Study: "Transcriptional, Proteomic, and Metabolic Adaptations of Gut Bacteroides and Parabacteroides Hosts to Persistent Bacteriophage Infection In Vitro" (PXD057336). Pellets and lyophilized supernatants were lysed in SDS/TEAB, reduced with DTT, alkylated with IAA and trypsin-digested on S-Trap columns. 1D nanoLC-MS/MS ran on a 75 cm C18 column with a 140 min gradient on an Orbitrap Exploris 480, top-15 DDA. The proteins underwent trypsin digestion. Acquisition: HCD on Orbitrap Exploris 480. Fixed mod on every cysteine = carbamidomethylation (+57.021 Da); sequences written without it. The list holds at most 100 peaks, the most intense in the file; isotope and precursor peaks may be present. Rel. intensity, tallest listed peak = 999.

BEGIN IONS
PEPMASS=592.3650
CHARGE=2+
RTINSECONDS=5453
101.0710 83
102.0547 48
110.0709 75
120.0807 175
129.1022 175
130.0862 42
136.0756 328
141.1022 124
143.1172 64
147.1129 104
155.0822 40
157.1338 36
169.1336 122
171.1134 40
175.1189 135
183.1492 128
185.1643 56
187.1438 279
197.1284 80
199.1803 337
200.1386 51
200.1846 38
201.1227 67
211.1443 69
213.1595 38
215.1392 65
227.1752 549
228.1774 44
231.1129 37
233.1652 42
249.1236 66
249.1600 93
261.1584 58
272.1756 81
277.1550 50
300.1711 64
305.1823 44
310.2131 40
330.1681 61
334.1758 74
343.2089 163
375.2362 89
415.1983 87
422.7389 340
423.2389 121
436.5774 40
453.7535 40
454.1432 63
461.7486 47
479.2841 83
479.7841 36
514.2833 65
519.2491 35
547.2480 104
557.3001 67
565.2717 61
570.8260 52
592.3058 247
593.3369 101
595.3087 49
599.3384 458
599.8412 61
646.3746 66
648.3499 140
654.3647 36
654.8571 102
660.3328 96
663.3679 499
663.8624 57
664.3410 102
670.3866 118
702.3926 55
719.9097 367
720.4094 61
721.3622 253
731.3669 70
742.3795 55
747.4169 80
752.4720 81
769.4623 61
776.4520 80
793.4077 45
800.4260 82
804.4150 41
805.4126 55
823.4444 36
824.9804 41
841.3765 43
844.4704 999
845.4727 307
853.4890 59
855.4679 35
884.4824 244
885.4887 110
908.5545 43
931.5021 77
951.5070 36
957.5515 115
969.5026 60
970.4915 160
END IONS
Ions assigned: 844.4704 -> y7; 227.1752 -> b2; 422.7389 -> y7^2; 199.1803 -> a2; 845.4727 -> y7 13C; 648.3499 -> y5; 175.1189 -> y1; 423.2389 -> y7^2 13C; 957.5515 -> y8; 479.2841 -> y8^2; 747.4169 -> y6; 228.1774 -> b2 13C; 310.2131 -> int IPV; 200.1846 -> a2 13C; 479.7841 -> y8^2 13C
Interpretation: LLIPVCTVLR 99%
Chemical formula: C54H98N14O13S
Monoisotopic mass: 1182.7159 Da
Matched intensity: 29%
Bond coverage: 5 of 9
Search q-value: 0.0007
Observed mass: 1182.715 Da
Stretches of unproven order: C6-L9
Further peaks fit a co-eluting peptide: LGHADAVGPILQGIARPVNDLSR [z=4] - 171.1134 -> b2; 375.2362 -> y3; 565.2717 -> b6; 664.3410 -> b7; 721.3622 -> b8; 800.4260 -> y7; 931.5021 -> b10